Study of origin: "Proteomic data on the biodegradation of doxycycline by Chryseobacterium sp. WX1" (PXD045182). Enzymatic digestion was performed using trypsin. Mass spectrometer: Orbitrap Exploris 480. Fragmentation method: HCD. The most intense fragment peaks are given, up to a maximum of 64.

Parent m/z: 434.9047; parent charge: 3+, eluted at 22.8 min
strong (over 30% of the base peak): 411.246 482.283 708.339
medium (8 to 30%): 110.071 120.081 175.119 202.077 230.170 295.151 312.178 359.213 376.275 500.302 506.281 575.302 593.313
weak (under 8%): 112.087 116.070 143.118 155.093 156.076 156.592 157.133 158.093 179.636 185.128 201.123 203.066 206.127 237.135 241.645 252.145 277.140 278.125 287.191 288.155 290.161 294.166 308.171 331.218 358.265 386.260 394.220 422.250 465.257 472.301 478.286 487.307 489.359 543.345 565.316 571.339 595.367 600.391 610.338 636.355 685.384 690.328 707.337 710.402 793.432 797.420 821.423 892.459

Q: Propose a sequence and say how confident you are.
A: [+229.1629]-EFSDIAVHR
Confidence in the match: very strong, 99%

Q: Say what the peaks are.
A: 110.07 [immonium H] | 112.09 [immonium R-NH3] | 120.08 [immonium F] | 156.59 [y(2)²⁺] | 157.13 [internal IA-CO] | 158.09 [y(1)-NH3] | 175.12 [y(1)] | 185.13 [internal IA] | 203.07 [internal SD] | 206.13 [y(3)²⁺] | 230.17 [whole tag] | 237.14 [internal VH] | 241.65 [y(4)²⁺] | 294.17 [y(2)-H2O] | 295.15 [y(2)-NH3] | 308.17 [internal AVH] | 312.18 [y(2)] | 331.22 [a(1)] | 359.21 [b(1)] | 394.22 [y(3)-NH3] | 411.25 [y(3)] | 465.26 [y(4)-NH3] | 478.29 [a(2)] | 482.28 [y(4)] | 506.28 [b(2)] | 565.32 [a(3)] | 575.30 [b(3)-H2O] | 593.31 [b(3)] | 595.37 [y(5)] | 690.33 [b(4)-H2O] | 708.34 [b(4)] | 793.43 [a(5)] | 797.42 [y(7)] | 821.42 [b(5)] | 892.46 [b(6)]

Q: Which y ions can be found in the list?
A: y1, y2, y3, y4, y5 and y7.

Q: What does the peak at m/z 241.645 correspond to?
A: The m/z 241.645 peak is y(4)²⁺, meaning the last 4 residues (AVHR), charge 2+.